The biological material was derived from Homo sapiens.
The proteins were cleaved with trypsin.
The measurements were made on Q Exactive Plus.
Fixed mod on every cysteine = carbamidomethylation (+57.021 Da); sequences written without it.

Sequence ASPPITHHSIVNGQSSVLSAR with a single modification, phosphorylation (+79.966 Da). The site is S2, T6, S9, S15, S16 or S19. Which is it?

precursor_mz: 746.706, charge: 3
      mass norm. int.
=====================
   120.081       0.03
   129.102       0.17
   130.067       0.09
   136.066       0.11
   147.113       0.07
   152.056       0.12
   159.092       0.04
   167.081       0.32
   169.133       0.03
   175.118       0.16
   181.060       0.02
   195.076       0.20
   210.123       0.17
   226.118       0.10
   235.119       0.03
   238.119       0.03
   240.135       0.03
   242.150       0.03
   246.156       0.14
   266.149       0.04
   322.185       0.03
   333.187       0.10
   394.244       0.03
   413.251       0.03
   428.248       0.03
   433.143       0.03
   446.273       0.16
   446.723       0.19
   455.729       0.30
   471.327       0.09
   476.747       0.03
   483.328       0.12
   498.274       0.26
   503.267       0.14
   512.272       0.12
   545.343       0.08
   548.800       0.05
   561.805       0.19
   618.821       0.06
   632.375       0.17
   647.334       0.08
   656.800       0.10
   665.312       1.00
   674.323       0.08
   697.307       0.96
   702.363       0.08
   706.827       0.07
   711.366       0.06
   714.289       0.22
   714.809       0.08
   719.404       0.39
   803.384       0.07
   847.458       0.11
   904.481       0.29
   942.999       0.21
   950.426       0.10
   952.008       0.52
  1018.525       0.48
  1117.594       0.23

The peptide is AS[+79.9663]PPITHHSIVNGQSSVLSAR, with the modification on S2. The observation of b_4 at 433.143 and y_18^2 at 952.008 is consistent with S2 and inconsistent with T6. Take b_4 at 433.143 and y_18^2 at 952.008: this evidence fits S2 and not S9. y_7 at 719.404, y_18^2 at 952.008 and y_10 at 1018.525: consistent with S2, not with S15.

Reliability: good, 90%
Not ruled out: ASPPITHHS[+79.9663]IVNGQSSVLSAR [speculative, 5%]
Peak labels (first sequence):
y_1	175.118
y_2	246.156
y_3	333.187
y_4	446.273
y_5	545.343
y_6	632.375
y_7	719.404
y_8	847.458
y_9	904.481
y_10	1018.525
y_11	1117.594
y_18^2	952.008
b_4	433.143
y_18-H2O^2	942.999
b_3-H3PO4	238.119
b_9-H3PO4^2	455.729
b_10-H3PO4^2	512.272
b_11-H3PO4^2	561.805
b_12-H3PO4^2	618.821
b_13-H3PO4^2	647.334
b_14-H3PO4^2	711.366